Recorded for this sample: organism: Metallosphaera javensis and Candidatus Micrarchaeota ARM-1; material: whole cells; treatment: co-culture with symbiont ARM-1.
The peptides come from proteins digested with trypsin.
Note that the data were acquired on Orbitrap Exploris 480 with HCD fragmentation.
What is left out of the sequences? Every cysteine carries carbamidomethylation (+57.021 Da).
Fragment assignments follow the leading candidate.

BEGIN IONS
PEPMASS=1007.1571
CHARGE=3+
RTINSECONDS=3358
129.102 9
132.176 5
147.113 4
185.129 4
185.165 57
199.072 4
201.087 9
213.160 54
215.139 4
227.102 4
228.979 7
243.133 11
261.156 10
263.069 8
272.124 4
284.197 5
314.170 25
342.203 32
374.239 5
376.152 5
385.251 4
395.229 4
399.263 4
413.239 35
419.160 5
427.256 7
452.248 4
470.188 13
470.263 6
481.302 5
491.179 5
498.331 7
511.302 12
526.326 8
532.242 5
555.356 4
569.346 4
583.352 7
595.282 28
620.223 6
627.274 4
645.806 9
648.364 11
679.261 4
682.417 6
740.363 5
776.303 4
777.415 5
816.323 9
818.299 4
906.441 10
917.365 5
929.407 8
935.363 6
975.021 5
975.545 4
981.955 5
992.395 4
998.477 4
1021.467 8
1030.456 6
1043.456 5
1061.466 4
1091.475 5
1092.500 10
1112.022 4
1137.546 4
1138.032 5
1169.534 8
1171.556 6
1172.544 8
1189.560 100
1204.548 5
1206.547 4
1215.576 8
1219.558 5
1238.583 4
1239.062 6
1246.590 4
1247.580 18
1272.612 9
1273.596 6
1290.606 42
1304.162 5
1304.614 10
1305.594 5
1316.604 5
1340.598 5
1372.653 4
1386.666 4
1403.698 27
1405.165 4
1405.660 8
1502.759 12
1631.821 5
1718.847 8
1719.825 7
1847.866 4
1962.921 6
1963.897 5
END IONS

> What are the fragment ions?
* 147.11 = y1 +K
* 261.16 = y2 +N
* 374.24 = y3 +I
* 511.30 = y4 +H
* 648.36 = y5 +H
* 777.42 = y6 +E
* 906.44 = y7 +E
* 1021.47 = y8 +D
* 1092.50 = y9 +A
* 1189.56 = y10 +P
* 595.28 = y10++
* 1290.61 = y11 +T
* 645.81 = y11++
* 1403.70 = y12 +L
* 1502.76 = y13 +V
* 1631.82 = y14 +E
* 1718.85 = y15 +S
* 1847.87 = y16 +E
* 1962.92 = y17 +D
* 981.96 = y17++
* 1112.02 = y19++ +M[+15.9949]I
* 1169.53 = y20++ +D
* 1247.58 = y22++ +GV
* 213.16 = b2 +VL
* 342.20 = b3 +E
* 413.24 = b4 +A
* 526.33 = b5 +L
* 583.35 = b6 +G
* 682.42 = b7 +V
* 129.10 = y1-H2O
* 1171.56 = y10-H2O
* 1172.54 = y10-NH3
* 1272.61 = y11-H2O
* 1273.60 = y11-NH3
* 1386.67 = y12-NH3
* 1215.58 = y22-CH4SO++
* 1238.58 = y22-H2O++
* 1239.06 = y22-NH3++
* 395.23 = b4-H2O
* 185.17 = a2
* 498.33 = a5
* 185.13 = int(AL)
* 201.09 = int(EA)
* 215.14 = int(LT)
* 243.13 = int(LE)
* 263.07 = int(DM[+15.9949])
* 272.12 = int(GVD)
* 314.17 = int(LEA)
* 376.15 = int(DM[+15.9949]I)
* 419.16 = int(GVDM[+15.9949])
* 427.26 = int(LEAL)
* 491.18 = int(DM[+15.9949]ID)

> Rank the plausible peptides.
VLEALGVDM[+15.9949]IDESEVLTPADEEHHINK (99%)

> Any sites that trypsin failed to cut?
Zero.

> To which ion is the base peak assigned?
The peak at m/z 1189.560 is assigned to y10, which represents the last 10 residues (PADEEHHINK), charge 1+.